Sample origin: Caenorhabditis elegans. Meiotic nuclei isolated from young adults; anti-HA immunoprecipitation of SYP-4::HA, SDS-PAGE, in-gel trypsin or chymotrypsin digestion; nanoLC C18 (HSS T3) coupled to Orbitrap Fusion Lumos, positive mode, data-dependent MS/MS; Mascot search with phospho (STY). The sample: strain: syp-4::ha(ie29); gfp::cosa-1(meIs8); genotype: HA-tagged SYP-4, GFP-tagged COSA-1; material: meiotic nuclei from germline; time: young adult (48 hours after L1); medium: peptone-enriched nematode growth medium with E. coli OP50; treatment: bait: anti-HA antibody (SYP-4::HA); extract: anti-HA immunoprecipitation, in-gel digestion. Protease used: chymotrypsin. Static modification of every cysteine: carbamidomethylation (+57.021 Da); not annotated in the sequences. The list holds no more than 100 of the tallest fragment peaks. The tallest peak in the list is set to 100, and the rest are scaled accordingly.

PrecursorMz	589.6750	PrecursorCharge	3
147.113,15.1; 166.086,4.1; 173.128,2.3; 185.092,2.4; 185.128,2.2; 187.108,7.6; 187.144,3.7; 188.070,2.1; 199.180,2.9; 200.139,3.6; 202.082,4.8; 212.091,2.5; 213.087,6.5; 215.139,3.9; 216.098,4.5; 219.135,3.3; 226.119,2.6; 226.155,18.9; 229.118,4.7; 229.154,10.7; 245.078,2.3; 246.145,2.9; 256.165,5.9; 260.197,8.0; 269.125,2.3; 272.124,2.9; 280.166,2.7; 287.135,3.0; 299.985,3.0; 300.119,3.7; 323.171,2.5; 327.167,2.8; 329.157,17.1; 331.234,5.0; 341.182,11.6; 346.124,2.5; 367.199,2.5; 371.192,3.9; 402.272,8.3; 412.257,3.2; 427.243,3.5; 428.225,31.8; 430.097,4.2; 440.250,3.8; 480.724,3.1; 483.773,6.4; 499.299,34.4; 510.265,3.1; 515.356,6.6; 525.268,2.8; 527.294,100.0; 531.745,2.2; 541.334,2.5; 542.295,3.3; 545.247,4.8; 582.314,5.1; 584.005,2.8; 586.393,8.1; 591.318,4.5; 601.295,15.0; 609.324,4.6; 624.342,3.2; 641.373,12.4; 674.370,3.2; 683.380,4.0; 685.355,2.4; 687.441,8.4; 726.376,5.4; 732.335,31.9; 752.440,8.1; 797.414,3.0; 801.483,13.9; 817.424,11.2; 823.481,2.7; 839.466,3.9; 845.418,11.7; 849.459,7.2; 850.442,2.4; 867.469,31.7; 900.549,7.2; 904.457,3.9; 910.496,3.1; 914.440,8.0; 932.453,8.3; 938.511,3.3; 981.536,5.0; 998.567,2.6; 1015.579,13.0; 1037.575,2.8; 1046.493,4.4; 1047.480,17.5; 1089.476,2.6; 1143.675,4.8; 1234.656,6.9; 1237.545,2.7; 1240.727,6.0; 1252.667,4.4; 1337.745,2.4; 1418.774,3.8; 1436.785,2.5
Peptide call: RGDVVPKDVNTAIAAIK
Confidence in the match: confident, 99%
Monoisotopic mass: 1766.0050 Da
Error: -1.1 ppm
Intensity explained: 60%
Measured neutral mass: 1766.003 Da
Cleavage: one end was not made by the enzyme
Order not shown by the fragments: R1-D3
Matched peaks: 147.113 is y_1 | 185.128 is AI internal | 216.098 is NT internal | 226.155 is PK internal | 256.165 is AIA internal | 260.197 is y_2 | 269.125 is NTA-H2O internal | 272.124 is GDV internal | 287.135 is NTA internal | 329.157 is b_3 | 331.234 is y_3 | 341.182 is PKD internal | 371.192 is GDVV internal | 402.272 is y_4 | 428.225 is b_4 | 440.250 is VPKD internal | 483.773 is b_9(2+) | 499.299 is a_5 | 510.265 is b_5-NH3 | 515.356 is y_5 | 527.294 is b_5 | 582.314 is b_11-H2O(2+) | 584.005 is parent-NH3(3+) | 586.393 is y_6 | 591.318 is b_11(2+) | 624.342 is b_6 | 674.370 is b_13-H2O(2+) | 683.380 is b_13(2+) | 687.441 is y_7 | 752.440 is b_7 | 801.483 is y_8 | 849.459 is b_8-H2O | 850.442 is b_8-NH3 | 867.469 is b_8 | 900.549 is y_9 | 1015.579 is y_10 | 1143.675 is y_11 | 1234.656 is b_12-H2O | 1240.727 is y_12 | 1252.667 is b_12 | 1418.774 is b_14-H2O | 1436.785 is b_14